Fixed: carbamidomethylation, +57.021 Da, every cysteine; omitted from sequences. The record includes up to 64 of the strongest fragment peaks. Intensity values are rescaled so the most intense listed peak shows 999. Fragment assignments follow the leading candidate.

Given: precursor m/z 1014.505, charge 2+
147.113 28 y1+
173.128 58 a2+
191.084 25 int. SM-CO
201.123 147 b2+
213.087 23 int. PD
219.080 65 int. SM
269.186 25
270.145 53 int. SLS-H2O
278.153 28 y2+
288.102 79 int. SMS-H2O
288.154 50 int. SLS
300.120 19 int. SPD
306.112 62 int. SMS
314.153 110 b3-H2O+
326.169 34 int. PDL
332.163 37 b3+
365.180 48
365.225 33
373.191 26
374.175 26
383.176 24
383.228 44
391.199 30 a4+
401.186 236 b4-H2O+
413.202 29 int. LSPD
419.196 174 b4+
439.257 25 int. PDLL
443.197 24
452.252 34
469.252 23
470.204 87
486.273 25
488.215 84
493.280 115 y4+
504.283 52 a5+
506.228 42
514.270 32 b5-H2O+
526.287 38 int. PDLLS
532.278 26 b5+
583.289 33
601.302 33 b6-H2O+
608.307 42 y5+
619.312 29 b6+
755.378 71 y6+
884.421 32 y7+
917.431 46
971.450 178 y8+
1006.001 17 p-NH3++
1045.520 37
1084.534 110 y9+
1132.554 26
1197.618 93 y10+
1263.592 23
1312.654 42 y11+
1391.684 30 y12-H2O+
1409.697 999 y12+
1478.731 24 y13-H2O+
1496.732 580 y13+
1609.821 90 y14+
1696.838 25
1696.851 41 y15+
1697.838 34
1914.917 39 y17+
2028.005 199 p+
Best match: ISMSLSPDLLSEFDKSMK
Posterior probability: 0.99
Competing matches: none found
Formula: C88H146N20O30S2
Theoretical neutral mass: 2026.9955 Da
Matched intensity: 85%
Precursor neutral mass: 2026.995 Da
Order not fixed by the main ion series: K15-S16

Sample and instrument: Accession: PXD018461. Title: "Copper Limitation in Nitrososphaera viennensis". The origin of the sample is Nitrososphaera viennensis EN76. The sample: strain: EN76; material: cells; treatment: copper limitation (TETA chelator); time: 13 days; extract: TRIzol protein extract. For digestion, trypsin was used. The data come from Q Exactive Plus. Fragment peaks have been charge-reduced to 1+ wherever their charge could be determined.